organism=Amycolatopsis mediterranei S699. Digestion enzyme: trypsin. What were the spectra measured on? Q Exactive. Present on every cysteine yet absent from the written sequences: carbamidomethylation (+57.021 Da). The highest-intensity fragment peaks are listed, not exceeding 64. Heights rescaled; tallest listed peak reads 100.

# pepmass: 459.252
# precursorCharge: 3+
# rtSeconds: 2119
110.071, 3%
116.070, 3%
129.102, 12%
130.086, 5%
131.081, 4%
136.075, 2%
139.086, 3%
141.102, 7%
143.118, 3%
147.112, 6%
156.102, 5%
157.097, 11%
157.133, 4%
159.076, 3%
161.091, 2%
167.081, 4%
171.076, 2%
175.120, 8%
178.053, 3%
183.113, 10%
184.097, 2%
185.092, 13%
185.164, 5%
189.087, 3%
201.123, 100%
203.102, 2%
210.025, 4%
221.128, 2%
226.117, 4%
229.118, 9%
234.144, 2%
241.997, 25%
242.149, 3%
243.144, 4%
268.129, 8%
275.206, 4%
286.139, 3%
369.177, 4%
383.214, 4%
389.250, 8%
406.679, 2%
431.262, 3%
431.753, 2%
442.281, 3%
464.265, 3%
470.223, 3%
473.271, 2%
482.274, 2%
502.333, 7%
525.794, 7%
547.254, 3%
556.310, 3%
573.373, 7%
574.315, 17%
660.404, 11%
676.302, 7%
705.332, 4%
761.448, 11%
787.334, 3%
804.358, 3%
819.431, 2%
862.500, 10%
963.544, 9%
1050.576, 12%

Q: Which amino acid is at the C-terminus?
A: K, that is, lysine.

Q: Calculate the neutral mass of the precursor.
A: In daltons, 1374.734, from (m/z − 1.00728) × 3.

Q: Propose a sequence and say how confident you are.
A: {"DLPSTTTSALNKK": "99%"}

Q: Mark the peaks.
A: y1 (147.112) | y2 (275.206) | y3 (389.250) | y4 (502.333) | y5 (573.373) | y6 (660.404) | y7 (761.448) | y8 (862.500) | y8++ (431.753) | y9 (963.544) | y9++ (482.274) | y10 (1050.576) | y10++ (525.794) | y11++ (574.315) | y11+++ (383.214) | b2 (229.118) | y1-H2O (129.102) | y1-NH3 (130.086) | y9-H2O++ (473.271) | a2 (201.123) | internal-SA-CO (131.081) | internal-PS-CO (157.097) | internal-SA (159.076) | internal-ST-CO (161.091) | internal-PS-H2O (167.081) | internal-ST-H2O (171.076) | internal-PS (185.092) | internal-ST (189.087) | internal-TT (203.102) | internal-NK (243.144) | internal-PST-H2O (268.129) | internal-PST (286.139)